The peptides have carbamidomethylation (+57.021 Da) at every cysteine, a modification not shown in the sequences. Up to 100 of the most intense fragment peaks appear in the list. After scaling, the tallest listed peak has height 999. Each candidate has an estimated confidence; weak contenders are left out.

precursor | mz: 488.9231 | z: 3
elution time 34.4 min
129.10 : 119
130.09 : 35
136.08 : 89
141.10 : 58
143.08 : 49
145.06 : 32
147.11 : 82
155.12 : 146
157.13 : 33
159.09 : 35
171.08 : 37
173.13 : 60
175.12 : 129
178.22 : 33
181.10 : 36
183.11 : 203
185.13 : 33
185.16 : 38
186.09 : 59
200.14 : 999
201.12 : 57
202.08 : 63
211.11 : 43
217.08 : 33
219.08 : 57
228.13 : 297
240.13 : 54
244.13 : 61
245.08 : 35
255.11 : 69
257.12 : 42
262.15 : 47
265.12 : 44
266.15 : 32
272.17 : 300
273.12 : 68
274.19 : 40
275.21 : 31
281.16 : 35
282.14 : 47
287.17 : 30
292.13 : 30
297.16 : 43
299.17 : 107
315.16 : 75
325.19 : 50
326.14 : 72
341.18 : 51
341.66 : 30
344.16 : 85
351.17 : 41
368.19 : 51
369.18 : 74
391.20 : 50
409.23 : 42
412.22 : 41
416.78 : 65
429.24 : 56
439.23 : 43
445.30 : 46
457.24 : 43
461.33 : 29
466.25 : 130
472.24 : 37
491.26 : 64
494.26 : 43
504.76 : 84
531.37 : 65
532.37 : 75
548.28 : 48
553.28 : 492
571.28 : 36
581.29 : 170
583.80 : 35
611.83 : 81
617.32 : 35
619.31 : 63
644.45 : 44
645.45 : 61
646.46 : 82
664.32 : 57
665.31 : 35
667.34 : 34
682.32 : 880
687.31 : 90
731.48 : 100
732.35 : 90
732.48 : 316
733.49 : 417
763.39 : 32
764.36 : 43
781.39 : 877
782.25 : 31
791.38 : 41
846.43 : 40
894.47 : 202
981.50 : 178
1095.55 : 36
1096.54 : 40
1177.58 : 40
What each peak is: 175.12 [y1]; 272.17 [y2]; 409.23 [y3]; 466.25 [y4]; 553.28 [y5]; 682.32 [y6]; 341.66 [y6^2]; 781.39 [y7]; 391.20 [y7^2]; 894.47 [y8]; 981.50 [y9]; 491.26 [y9^2]; 1095.55 [y10]; 548.28 [y10^2]; 583.80 [y11^2]; 619.31 [y12^2]; 228.13 [b2]; 299.17 [b3]; 571.28 [b6]; 664.32 [y6-18]; 763.39 [y7-18]; 764.36 [y7-17]; 439.23 [y8-17^2]; 211.11 [b2-17]; 281.16 [b3-18]; 282.14 [b3-17]; 667.34 [b7-17]; 200.14 [a2]; 143.08 [int. AA]; 145.06 [int. SG]; 157.13 [int. LA-28]; 173.13 [int. SL-28]; 183.11 [int. SL-18]; 185.13 [int. LA]; 186.09 [int. AN]; 201.12 [int. SL]; 202.08 [int. NS]; 217.08 [int. ES]; 255.11 [int. ANS-18]; 257.12 [int. AAN]; 273.12 [int. ANS]; 297.16 [int. NSL-18]; 315.16 [int. NSL]; 344.16 [int. AANS]
Interpretation: NLAANSLVESGHPR (confidence 99%)
Modifications: none
Matched intensity: 62%
Bond coverage: 12 of 13
Protein match: Spectrin beta chain, erythrocytic (SPTB, P11277)
Protein's organism: Homo sapiens

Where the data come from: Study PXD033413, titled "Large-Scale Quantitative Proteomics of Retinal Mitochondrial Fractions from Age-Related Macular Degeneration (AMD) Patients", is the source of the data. Sample species: Homo sapiens. Experimental condition: material: retinal pigment epithelium, organelle-enriched fraction; clinical group: early AMD (Minnesota Grading System stage 2). Enzyme used for proteolysis: trypsin. Analysis was carried out on Orbitrap Fusion Lumos.